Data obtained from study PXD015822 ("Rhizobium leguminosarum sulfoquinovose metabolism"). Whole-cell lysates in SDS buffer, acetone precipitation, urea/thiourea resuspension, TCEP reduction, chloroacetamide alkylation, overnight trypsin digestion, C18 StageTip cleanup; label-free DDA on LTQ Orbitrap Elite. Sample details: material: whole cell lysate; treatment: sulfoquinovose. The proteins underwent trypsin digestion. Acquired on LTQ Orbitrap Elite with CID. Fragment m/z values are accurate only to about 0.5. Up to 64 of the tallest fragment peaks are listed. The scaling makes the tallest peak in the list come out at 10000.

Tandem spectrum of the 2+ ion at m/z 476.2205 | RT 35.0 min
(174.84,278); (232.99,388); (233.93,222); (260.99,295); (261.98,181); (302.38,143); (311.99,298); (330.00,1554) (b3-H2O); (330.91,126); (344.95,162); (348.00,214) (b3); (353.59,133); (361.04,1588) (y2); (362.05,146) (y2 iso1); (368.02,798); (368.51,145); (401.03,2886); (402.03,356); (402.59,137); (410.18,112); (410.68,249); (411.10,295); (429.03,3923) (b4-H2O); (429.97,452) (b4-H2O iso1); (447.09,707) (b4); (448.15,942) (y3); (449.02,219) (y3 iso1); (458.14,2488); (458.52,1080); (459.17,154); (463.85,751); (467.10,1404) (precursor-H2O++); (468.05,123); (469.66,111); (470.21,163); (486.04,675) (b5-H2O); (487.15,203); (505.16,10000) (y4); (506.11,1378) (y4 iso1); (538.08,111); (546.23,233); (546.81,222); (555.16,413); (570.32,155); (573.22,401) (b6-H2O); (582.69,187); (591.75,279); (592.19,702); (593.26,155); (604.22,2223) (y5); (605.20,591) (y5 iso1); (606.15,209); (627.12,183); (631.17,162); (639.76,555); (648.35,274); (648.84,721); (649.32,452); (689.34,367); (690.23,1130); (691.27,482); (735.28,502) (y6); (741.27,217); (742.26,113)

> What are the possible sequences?
ESMVGSWR
Certainty: confident, 99%